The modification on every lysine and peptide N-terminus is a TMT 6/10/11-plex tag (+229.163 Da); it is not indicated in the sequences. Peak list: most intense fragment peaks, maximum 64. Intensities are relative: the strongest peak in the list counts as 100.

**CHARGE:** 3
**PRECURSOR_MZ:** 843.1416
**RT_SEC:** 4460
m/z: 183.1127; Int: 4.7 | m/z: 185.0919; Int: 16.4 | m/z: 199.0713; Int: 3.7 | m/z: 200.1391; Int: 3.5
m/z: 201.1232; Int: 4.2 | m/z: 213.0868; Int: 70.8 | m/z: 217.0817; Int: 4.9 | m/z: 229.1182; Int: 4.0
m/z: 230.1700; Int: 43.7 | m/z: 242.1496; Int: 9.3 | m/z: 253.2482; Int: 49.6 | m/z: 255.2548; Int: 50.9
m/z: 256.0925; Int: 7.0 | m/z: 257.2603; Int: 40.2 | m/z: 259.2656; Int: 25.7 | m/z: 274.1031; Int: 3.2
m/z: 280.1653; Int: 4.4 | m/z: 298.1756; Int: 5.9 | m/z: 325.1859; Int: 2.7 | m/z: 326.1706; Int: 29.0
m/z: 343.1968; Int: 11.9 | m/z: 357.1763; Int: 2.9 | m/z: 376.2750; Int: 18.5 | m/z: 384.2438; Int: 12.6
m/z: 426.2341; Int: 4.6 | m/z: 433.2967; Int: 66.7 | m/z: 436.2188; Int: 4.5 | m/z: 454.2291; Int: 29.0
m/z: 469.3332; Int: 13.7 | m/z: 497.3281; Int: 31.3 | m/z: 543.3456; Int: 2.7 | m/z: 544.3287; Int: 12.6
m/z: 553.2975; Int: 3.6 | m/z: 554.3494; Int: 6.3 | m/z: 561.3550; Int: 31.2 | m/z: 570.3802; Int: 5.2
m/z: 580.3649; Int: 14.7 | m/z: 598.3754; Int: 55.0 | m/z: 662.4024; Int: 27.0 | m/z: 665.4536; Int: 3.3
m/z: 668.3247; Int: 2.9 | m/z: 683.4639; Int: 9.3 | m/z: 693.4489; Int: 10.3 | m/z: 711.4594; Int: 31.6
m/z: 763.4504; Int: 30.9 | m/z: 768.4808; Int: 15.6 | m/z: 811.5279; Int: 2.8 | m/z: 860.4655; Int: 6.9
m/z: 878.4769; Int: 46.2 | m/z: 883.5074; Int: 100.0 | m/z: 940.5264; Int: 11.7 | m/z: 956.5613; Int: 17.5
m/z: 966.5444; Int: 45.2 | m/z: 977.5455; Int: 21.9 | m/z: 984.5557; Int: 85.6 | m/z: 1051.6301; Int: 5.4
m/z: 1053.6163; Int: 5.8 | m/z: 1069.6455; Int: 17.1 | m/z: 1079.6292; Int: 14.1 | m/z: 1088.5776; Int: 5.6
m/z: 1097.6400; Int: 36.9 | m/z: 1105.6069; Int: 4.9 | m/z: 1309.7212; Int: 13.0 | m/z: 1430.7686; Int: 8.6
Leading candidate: PGLTIGDTIPDLQVDTTQGK
Probability: 99%
Alternative assignments: none close
Modified residues: only the fixed ones
Molecular formula: C105[13C]8H189N25[15N]2O37
Monoisotopic mass: 2526.3947 Da
Protein: thioredoxin-dependent peroxiredoxin (KIW84_072235, A0A9D4ZWX1)
Residues: 12-31
Stretches of unproven order: P1-G2, P10-D11
Peak assignments:
- 883.5074: b7
- 984.5557: b8
- 213.0868: internal PD
- 433.2967: y2
- 598.3754: b4
- 878.4769: y6
- 966.5444: b8-H2O
- 230.1700: whole tag
- 1097.6400: b9
- 711.4594: b5
- 497.3281: b3
- 561.3550: y3
- 763.4504: y5
- 326.1706: internal IPD
- 454.2291: internal PDLQ
- 662.4024: y4
- 977.5455: y7
- 376.2750: y1
- 956.5613: a8
- 1069.6455: a9
- 185.0919: internal PD-CO
- 768.4808: b6
- 580.3649: b4-H2O
- 1079.6292: b9-H2O
- 469.3332: a3
- 1309.7212: b11
- 384.2438: b2
- 544.3287: y3-NH3
- 693.4489: b5-H2O
- 683.4639: a5
- 242.1496: internal LQ
- 1430.7686: y11
- 256.0925: internal GDT-H2O
- 860.4655: y6-H2O
- 1088.5776: y8-NH3
- 570.3802: a4
- 217.0817: internal DT
- 1105.6069: y8
- 201.1232: internal DL-CO
- 229.1182: internal DL
- 199.0713: internal DT-H2O
- 553.2975: internal PDLQV
- 274.1031: internal GDT
- 668.3247: internal PDLQVD
- 357.1763: internal DLQ
- 543.3456: y3-H2O

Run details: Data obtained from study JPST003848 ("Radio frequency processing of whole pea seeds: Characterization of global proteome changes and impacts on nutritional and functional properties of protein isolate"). Sample source (organism): Lathyrus oleraceus subsp. oleraceus. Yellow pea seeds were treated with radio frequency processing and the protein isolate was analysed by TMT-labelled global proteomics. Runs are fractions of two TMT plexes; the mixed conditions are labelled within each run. Conditions of this sample: material: seed protein isolate. Cleavage enzyme: trypsin. Run on Q Exactive.